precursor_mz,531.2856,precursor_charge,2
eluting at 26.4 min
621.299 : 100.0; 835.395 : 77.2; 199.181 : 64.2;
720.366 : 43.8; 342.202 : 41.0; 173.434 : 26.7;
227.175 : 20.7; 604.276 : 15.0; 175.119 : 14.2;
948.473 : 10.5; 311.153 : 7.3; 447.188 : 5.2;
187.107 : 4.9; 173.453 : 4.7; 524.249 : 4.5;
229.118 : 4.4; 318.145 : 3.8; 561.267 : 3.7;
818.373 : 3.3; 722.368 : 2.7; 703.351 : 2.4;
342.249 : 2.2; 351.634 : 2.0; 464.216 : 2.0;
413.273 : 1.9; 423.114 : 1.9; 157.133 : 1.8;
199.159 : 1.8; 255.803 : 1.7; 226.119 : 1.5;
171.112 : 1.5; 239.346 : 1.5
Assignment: IIDVPGYER [near certain]
Formula: C48H76N12O15 | Calculated mass: 1060.5553 Da | Mass error: +1.3 ppm | Backbone bonds with an ion: 6 of 8 | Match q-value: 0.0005 | From protein: ATPase (CD630_03220, Q18D65) | Taxon: Clostridioides difficile | Observed mass: 1060.557 Da
Peak assignments: 621.299 y5, 835.395 y7, 199.181 a2, 720.366 y6, 342.202 b3, 227.175 b2, 604.276 y5-NH3, 175.119 y1, 948.473 y8, 311.153 y5 2+, 447.188 int(PGYE), 524.249 y4, 229.118 int(ID), 318.145 int(PGY), 818.373 y7-NH3

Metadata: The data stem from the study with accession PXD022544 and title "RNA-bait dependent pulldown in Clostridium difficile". The sample under study is from Clostridioides difficile 630. Conditions of this sample: strain: 630; material: cell lysate; extract: RNA-bait pull-down eluate (streptavidin beads). The proteins had been digested by trypsin. Peptides were fragmented with HCD and the spectra were recorded on Orbitrap Fusion.